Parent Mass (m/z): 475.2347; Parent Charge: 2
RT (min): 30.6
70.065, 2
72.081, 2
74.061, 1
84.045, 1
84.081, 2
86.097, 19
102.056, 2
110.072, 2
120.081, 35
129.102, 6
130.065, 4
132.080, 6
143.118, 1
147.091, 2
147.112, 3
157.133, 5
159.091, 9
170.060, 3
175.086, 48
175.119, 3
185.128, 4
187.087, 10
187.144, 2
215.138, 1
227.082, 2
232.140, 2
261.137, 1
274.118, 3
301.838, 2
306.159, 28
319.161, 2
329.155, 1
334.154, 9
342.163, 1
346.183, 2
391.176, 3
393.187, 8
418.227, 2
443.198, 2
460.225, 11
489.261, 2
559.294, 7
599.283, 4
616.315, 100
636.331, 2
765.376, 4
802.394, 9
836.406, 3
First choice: FWGVNNGR (confident, 99%)
Chemical formula: C43H60N14O11 | Calculated monoisotopic mass: 948.4566 Da | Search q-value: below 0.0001 | Protein: Glucoamylase (SMACR_06215, A0A8S8ZMJ2) | Species: Sordaria macrospora | Precursor neutral mass: 948.455 Da | Stretches of unproven order: none
Fragment assignments: y6 616.315, Imm-F 120.081, a2 306.159, y4 460.225, Imm-W 159.091, y7 802.394, b2 334.154, y7-NH3++ 393.187, y5 559.294, y6-NH3 599.283, y1 175.119, b3 391.176, Imm-V 72.081, y3 346.183, y4-NH3 443.198, y2 232.140, y3-NH3 329.155

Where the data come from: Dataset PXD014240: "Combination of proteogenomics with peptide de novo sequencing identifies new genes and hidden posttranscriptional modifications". Source species: Sordaria macrospora. enzyme=trypsin.